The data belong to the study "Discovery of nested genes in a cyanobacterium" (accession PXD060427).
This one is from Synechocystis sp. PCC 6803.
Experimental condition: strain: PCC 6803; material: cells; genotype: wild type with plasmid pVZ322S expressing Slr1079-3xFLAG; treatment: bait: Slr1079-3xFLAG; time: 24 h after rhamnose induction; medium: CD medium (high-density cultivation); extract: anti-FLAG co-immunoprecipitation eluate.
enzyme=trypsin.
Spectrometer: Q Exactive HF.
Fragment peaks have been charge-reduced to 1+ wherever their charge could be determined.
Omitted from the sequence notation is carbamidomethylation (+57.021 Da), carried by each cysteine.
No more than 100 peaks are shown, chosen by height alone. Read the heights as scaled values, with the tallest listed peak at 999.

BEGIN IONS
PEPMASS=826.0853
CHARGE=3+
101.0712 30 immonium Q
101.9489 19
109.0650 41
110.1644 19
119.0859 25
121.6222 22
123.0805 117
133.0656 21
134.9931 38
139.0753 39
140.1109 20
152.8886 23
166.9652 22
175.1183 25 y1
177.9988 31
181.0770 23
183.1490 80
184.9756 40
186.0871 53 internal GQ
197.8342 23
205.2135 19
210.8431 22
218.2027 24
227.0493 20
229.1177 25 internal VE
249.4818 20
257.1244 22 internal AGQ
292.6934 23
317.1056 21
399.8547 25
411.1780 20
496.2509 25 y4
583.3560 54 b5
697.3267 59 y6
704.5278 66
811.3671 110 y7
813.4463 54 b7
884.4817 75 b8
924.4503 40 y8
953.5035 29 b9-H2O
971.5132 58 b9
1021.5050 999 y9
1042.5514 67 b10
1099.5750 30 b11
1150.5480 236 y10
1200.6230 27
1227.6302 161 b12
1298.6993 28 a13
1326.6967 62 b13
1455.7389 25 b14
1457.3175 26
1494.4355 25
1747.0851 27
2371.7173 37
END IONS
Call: LRELATEASAGQVEPINSNSSFR
Reliability: high
Monoisotopic mass: 2475.2354 Da; Error: -0.5 ppm; Share of listed intensity explained: 69%; Bond coverage: 14 of 22; Protein: Slr0442 protein (slr0442, P74375); Position in protein: 145-167; Protein's organism: Synechocystis sp.; Measured neutral mass: 2475.234 Da; Order taken from the database: L1-A5, T6-E7, S18-N19, S20-F22